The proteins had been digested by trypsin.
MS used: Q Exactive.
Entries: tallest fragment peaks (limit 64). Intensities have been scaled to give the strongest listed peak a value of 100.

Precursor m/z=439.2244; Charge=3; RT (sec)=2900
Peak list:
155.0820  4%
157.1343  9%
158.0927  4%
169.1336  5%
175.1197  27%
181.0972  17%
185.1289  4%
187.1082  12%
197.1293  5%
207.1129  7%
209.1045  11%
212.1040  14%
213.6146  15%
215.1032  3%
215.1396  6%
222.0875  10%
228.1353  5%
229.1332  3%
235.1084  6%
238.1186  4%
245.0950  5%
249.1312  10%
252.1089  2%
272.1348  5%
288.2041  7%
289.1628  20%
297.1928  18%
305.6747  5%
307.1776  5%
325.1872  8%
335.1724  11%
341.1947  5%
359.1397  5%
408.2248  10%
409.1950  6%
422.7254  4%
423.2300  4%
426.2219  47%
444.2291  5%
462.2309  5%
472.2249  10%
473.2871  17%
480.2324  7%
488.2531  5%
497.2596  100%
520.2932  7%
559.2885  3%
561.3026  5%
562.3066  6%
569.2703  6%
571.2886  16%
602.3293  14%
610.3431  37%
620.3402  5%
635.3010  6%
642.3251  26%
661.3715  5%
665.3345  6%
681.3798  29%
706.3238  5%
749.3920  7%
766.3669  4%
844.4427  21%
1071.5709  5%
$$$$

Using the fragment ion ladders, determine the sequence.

The precursor has m/z 439.2244 and charge 3+, which gives a neutral mass of 1314.651 Da.

y-ion series, C-terminus onward, starting at 19.018 (water plus a proton):
y1 175.1197: +156.1019 = R
y2 289.1628: +114.0431 = N
y3 426.2219: +137.0591 = H
y4 497.2596: +71.0377 = A
y5 610.3431: +113.0835 = L/I
y6 681.3798: +71.0367 = A
y7 844.4427: +163.0629 = Y
y(n) 1071.5709: +227.1282 = a gap that may be A + R, or L/I + N, or Q + V (this step gives no order)
Final y -> MH+: 244.09 = a gap that may be D + E, or M(+15.99) + P (this step gives no order)

b ions, from the N-terminus, starting at a proton (1.007):
b2 245.0950: +244.0877 = a gap that may be D + E, or M(+15.99) + P (this step gives no order)
b(n) 359.1397: +114.0447 = tentatively N, or G + G
b(n) 472.2249: +113.0852 = L/I
b(n) 706.3238: +234.0989 = a gap that may be A + Y, or F + S, or H + P (this step gives no order)

The steps fix [gap 244.0877][gap 114.0447]LYALAHNR, where a mass stands for residues that they leave open. Read L as L or I.

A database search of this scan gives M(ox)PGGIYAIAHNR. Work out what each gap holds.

Gap 244.0877 -> M(ox)P (244.088)
Gap 114.0447 -> GG (114.043)
Total: 1314.650 Da calculated, 1314.651 Da from the precursor.

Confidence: almost certain
Annotation: int PG (155.0820), int AI-CO (157.1343), y1-NH3 (158.0927), y1 (175.1197), b2-CH4SO (181.0972), int AI (185.1289), int YA-CO (207.1129), int AH (209.1045), int PGG (212.1040), y3^2 (213.6146), int GGI (228.1353), int YA (235.1084), b3-CH4SO (238.1186), b2 (245.0950), y4^2 (249.1312), int HN (252.1089), y2-NH3 (272.1348), y2 (289.1628), y5^2 (305.6747), int PGGI (325.1872), y6^2 (341.1947), b4 (359.1397), b5-CH4SO (408.2248), y3-NH3 (409.1950), y7^2 (422.7254), y7^2 isotope (423.2300), y3 (426.2219), a5 (444.2291), b5 (472.2249), y4-NH3 (480.2324), int PGGIY (488.2531), y4 (497.2596), int PGGIYA (559.2885), b6-CH4SO (571.2886), y5 (610.3431), b7-CH4SO (642.3251), y6 (681.3798), b7 (706.3238), y7 (844.4427), y10 (1071.5709)